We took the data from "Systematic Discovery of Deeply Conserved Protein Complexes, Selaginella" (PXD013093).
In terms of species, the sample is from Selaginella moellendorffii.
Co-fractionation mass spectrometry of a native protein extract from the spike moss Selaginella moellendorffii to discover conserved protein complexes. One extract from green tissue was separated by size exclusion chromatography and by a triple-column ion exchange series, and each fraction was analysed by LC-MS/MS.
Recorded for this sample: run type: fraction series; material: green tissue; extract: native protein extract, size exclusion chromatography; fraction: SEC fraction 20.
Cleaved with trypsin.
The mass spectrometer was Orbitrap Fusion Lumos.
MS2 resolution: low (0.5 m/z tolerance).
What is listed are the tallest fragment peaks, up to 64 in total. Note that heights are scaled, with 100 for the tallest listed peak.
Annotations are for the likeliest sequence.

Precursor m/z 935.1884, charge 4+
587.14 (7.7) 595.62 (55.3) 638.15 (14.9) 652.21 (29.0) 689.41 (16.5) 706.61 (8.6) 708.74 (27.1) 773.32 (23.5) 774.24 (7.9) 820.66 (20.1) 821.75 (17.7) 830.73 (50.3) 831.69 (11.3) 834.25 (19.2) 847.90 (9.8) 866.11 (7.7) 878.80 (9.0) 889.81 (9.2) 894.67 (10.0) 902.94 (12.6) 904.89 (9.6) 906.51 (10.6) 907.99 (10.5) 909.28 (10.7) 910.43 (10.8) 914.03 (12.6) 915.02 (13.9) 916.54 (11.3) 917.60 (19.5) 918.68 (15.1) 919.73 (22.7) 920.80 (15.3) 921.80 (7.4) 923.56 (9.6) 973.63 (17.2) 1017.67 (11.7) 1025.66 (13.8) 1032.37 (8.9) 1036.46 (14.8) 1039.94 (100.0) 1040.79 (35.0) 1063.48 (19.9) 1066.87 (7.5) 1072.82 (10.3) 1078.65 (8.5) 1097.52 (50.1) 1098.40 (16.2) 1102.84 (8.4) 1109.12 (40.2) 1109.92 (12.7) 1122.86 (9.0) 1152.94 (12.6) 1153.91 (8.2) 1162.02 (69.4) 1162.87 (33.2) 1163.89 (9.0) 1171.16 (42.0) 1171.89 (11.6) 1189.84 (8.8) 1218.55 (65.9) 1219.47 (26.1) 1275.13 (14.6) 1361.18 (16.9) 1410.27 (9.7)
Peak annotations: 689.41 is y(6), 820.66 is y(7) +M, 919.73 is y(8) +V, 1066.87 is y(9) +F, 834.25 is y(14)++, 1039.94 is y(18)++, 1097.52 is y(19)++ +D, 1162.02 is y(20)++ +E, 1218.55 is y(21)++ +L, 1361.18 is y(24)++ +GDI, 1109.12 is y(29)+++, 1171.16 is y(30)+++ +W, 1017.67 is b(8), 1189.84 is b(10) +GD, 595.62 is b(10)++, 652.21 is b(11)++ +I, 708.74 is b(12)++ +L, 773.32 is b(13)++ +E, 830.73 is b(14)++ +D, 1410.27 is b(24)++, 920.80 is y(8) iso1
Best hit: NLWHISHEGDILEDPAN(+0.98)EPKEDMFVMTTNPEK
Conf.: 70%